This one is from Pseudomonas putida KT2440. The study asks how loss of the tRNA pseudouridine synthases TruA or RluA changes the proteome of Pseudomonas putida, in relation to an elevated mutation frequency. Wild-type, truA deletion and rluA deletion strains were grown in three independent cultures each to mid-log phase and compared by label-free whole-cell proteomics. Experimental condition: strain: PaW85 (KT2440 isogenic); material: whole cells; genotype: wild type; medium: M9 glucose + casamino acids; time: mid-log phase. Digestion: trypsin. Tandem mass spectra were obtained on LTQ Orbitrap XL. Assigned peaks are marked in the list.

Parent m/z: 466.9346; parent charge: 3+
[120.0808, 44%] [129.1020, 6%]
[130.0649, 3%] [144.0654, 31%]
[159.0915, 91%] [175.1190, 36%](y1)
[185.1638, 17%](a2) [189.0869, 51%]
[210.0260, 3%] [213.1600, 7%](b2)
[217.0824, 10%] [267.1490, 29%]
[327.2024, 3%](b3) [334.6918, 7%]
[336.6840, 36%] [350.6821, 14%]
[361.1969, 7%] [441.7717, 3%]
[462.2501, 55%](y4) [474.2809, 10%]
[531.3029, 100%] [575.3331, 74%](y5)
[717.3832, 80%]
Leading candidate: IVNLNNGVLGMVR
Confidence in the match: high
Other candidates: none close
Elemental formula: C60H107N19O17S
Monoisotopic mass: 1397.7813 Da
Precursor mass error: +0.5 ppm
Share of listed intensity explained: 27%
Bonds covered: 5 of 12
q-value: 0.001
Source protein: Acetolactate synthase (ilvI, Q88DY8)
Organism: Pseudomonas putida
Observed mass: 1397.782 Da
Order not fixed by the main ion series: I1-V2, L4-V8, G10-V12